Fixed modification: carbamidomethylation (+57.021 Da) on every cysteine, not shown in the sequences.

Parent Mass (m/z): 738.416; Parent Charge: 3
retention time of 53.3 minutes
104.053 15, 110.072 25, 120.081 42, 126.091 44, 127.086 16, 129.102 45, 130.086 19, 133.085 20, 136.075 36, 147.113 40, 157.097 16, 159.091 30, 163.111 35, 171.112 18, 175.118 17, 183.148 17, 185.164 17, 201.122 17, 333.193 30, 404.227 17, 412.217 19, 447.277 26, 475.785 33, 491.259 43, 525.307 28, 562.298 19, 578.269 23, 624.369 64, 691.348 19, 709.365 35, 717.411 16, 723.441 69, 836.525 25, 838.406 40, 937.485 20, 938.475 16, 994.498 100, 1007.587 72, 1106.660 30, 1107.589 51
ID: VPK[Formyl]SAIVLGGGVIGVEFASAWK
Confidence: long shot
Next best: VPKS[Formyl]AIVLGGGVIGVEFASAWK, long shot
The peaks do not settle the modification site.
Observed mass: 2212.226 Da
Assignments (best match): y9 994.50, b11 1007.59, b7 723.44, b6 624.37, y10 1107.59, y1-H2O 129.10, y4 491.26, imm F 120.08, y7 838.41, y1 147.11, y6 709.37, b10++ 475.79, b12 1106.66, y2 333.19, imm W 159.09, b9++ 447.28, b8 836.53, y8 937.49, y1-NH3 130.09, y5 562.30, y6-H2O 691.35, internal PK[Formyl]SA 412.22, internal LG 171.11, y3 404.23, internal GV 157.10

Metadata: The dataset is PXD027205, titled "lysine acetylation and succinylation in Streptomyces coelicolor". Organism(s): Streptomyces coelicolor. The sample: strain: M145; material: mycelium cells; medium: TSB with 50 mM glucose; time: log phase, 2 days. The protease used was trypsin. Fragmentation by HCD; spectra measured on Q Exactive HF-X.